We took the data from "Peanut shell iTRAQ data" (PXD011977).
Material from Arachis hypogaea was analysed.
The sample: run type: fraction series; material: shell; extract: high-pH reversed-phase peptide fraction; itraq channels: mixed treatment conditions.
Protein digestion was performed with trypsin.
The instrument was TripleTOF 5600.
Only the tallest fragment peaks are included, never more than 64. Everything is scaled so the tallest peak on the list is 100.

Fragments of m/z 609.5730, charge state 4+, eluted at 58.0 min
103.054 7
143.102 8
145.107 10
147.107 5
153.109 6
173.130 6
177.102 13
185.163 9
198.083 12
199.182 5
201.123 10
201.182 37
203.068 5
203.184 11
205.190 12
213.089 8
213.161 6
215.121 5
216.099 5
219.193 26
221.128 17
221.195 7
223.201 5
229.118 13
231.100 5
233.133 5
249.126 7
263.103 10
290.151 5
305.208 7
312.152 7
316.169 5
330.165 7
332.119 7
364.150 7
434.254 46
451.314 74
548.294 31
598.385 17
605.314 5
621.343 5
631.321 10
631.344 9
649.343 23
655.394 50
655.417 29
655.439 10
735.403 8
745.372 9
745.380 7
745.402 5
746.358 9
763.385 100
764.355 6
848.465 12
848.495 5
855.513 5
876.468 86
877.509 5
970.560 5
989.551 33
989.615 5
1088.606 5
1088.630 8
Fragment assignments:
internal IV-CO 185.163
internal SL 201.123
internal IV 213.161
internal NT 216.099
internal VE 229.118
internal FD 263.103
internal VET-H2O 312.152
internal VET 330.165
internal TFD 364.150
b1 434.254
y1 451.314
b2 548.294
y2 598.385
a3 621.343
b3 649.343
b4-H2O 745.380
b4-NH3 746.358
b4 763.385
y5 855.513
b5 876.468
y6 970.560
b6 989.551
b7 1088.630
Candidate peptides:
* (itraq8)-ENTNIIVETFDSLGFK(itraq8) | 99%
Calculated monoisotopic mass: 2434.3205 Da | Precursor neutral mass: 2434.263 Da